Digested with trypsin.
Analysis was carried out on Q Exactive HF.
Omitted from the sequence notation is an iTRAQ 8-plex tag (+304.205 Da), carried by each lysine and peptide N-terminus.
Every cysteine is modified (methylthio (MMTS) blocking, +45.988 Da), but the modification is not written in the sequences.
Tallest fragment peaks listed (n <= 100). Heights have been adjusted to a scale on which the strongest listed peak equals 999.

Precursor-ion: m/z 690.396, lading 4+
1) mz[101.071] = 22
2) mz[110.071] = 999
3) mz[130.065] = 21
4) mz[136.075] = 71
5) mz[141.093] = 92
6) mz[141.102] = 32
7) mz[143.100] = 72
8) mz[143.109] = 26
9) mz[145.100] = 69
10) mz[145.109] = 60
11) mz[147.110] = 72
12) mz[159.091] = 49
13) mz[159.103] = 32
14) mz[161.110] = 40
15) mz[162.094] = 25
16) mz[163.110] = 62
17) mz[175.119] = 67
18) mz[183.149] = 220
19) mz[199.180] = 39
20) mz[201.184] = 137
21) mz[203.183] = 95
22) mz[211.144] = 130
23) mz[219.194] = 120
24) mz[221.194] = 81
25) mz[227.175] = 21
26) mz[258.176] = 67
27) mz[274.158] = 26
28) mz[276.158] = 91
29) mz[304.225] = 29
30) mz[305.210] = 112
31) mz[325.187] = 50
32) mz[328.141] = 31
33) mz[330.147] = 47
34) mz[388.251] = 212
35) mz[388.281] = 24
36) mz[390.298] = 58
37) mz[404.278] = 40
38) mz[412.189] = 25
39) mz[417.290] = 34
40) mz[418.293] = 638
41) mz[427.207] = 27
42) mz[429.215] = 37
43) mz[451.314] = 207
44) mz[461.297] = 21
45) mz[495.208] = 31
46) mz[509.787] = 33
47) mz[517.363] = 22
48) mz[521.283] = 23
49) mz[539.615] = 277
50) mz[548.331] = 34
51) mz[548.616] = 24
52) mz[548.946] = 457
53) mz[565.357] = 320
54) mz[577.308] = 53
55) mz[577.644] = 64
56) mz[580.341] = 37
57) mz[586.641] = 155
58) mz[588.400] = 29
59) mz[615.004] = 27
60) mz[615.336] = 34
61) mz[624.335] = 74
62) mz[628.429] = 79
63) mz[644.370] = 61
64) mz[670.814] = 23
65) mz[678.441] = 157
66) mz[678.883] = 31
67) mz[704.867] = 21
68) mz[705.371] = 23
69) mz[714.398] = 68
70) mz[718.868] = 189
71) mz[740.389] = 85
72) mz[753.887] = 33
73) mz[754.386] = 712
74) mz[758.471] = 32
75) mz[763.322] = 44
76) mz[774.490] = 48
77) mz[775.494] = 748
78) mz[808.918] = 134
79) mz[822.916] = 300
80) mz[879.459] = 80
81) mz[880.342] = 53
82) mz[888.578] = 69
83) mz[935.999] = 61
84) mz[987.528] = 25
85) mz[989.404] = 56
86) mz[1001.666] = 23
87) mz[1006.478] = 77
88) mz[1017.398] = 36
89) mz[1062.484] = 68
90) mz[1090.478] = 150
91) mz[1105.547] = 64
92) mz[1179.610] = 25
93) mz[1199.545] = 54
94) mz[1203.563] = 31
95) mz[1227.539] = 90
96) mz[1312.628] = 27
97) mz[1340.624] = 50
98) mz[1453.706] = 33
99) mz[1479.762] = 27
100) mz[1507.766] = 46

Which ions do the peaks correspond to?
451.314 [y1 +K], 565.357 [y2 +N], 678.441 [y3 +L], 775.494 [y4 +P], 388.251 [y4 2+], 888.578 [y5 +I], 1001.666 [y6 +L], 418.293 [b1 +L], 628.429 [b3 +PI], 580.341 [b7 2+], 644.370 [b8 2+ +Q], 718.868 [b9 2+ +C], 1507.766 [b10 +A], 754.386 [b10 2+], 822.916 [b11 2+ +H], 548.946 [b11 3+], 879.459 [b12 2+ +L], 586.641 [b12 3+], 935.999 [b13 2+ +L], 624.335 [b13 3+], 548.331 [y2-NH3], 758.471 [y4-NH3], 390.298 [a1], 1479.762 [a10], 183.149 [internal PI-CO], 199.180 [internal LL-CO], 211.144 [internal PI], 227.175 [internal LL], 325.187 [internal PLN], 101.071 [Q immonium], 110.071 [H immonium], 136.075 [Y immonium], 305.210 [intact tag]

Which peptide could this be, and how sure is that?
LPIPYRDQCAHLLIPLNK
Conf.: 99%

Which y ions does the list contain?
y1, y2, y3, y4, y5 and y6.

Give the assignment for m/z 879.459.
m/z 879.459 is labelled b12 2+, which refers to the first 12 residues (LPIPYRDQCAHL), charge 2+.

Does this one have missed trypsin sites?
The missed-cleavage count is 1, with no cut after R6.